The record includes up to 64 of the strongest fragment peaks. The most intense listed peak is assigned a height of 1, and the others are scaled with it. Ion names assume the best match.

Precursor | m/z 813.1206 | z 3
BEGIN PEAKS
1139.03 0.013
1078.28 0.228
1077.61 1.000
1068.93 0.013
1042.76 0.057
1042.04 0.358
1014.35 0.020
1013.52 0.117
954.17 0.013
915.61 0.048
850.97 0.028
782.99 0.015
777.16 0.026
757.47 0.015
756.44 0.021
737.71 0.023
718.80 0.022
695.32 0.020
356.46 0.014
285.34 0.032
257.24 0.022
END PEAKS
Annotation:
* 1042.04 = y19^2
* 1013.52 = y18^2
* 285.34 = b2
* 850.97 = y15^2
* 737.71 = y13^2
* 718.80 = y20^3
* 756.44 = y21^3
* 356.46 = b3
Ranked matches:
1. (+57.02)-NLAGPVEIIGNIMEISNLLNKK | less likely
Neutral mass: 2436.340 Da

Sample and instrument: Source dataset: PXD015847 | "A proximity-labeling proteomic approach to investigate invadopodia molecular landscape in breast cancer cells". The sample was obtained from Homo sapiens. Experimental condition: strain: MDA-MB-231; material: cells; extract: avidin pulldown of biotinylated proteins. Protease used: trypsin. These spectra were measured on LTQ Orbitrap Velos. Fragment m/z values are accurate only to about 0.5.